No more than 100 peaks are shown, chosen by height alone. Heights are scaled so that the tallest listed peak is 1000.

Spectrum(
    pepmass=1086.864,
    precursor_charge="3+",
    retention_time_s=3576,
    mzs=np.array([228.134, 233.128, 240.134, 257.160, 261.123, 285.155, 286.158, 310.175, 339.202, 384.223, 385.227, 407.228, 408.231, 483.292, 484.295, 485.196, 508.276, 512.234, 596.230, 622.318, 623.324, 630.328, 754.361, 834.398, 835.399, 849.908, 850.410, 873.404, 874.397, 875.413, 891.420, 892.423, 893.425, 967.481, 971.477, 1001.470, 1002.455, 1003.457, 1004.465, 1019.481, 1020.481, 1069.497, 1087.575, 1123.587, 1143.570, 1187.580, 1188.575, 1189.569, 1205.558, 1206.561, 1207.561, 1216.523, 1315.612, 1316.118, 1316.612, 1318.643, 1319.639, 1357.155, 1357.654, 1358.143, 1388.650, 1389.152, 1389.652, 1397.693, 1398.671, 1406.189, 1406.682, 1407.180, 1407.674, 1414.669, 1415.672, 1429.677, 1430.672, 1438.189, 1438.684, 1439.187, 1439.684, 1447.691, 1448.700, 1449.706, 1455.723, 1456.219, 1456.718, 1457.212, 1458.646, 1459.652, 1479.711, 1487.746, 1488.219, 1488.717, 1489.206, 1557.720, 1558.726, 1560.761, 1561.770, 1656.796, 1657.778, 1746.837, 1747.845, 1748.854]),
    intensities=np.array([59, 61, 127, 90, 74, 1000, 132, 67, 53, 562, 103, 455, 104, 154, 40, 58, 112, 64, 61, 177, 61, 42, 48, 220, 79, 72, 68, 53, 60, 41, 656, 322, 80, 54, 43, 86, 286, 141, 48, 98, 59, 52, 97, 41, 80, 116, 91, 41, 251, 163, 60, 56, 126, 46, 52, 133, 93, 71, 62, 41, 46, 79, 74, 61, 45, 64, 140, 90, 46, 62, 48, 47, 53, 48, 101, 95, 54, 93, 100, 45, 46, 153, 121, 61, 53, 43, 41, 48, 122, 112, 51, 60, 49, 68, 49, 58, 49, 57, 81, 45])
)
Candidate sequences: {"(+57.02)-VQVVM(+15.99)NTEGRPLDADIELWQGPDNTPYK": "medium"}
Peak annotations:
- 228.134: internal QV
- 233.128: internal PY-CO
- 257.160: a2+
- 261.123: internal PY
- 285.155: b2+
- 286.158: b2+ 13C
- 310.175: y2+
- 384.223: b3+
- 385.227: b3+ 13C
- 407.228: y3+
- 408.231: y3+ 13C
- 483.292: b4+
- 484.295: b4+ 13C
- 508.276: y4+
- 512.234: internal PLDAD
- 622.318: y5+
- 623.324: y5+ 13C
- 630.328: b5+
- 834.398: y7+
- 835.399: y7+ 13C
- 849.908: b15++
- 850.410: b15++ 13C
- 873.404: y8-H2O+
- 874.397: y8-NH3+
- 891.420: y8+
- 892.423: y8+ 13C
- 893.425: y8+ 13C2
- 967.481: b9-CH4SO+
- 1001.470: y9-H2O+
- 1002.455: y9-NH3+
- 1003.457: y9-NH3+ 13C
- 1004.465: y9-NH3+ 13C2
- 1019.481: y9+
- 1020.481: y9+ 13C
- 1123.587: b10-CH4SO+
- 1187.580: b10+
- 1188.575: b10+ 13C
- 1189.569: b10+ 13C2
- 1205.558: y10+
- 1206.561: y10+ 13C
- 1207.561: y10+ 13C2
- 1318.643: y11+
- 1319.639: y11+ 13C
- 1388.650: y24++
- 1389.152: y24++ 13C
- 1389.652: y24++ 13C2
- 1406.189: y25-CH4SO++
- 1406.682: y25-CH4SO++ 13C
- 1407.180: y25-CH4SO++ 13C2
- 1407.674: y25-CH4SO++ 13C3
- 1429.677: y12-H2O+
- 1430.672: y12-NH3+
- 1438.189: y25++
- 1438.684: y25++ 13C
- 1439.187: y25++ 13C2
- 1439.684: y25++ 13C3
- 1447.691: y12+
- 1448.700: y12+ 13C
- 1449.706: y12+ 13C2
- 1560.761: y13+
- 1561.770: y13+ 13C
- 1657.778: y14-H2O+
- 1746.837: y15+
- 1747.845: y15+ 13C
- 1748.854: y15+ 13C2

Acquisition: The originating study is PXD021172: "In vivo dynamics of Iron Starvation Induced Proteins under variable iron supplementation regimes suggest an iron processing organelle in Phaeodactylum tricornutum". This sample is of Phaeodactylum tricornutum origin. Sample details: material: cells. Digestion was done with trypsin. Recorded on Q Exactive Plus.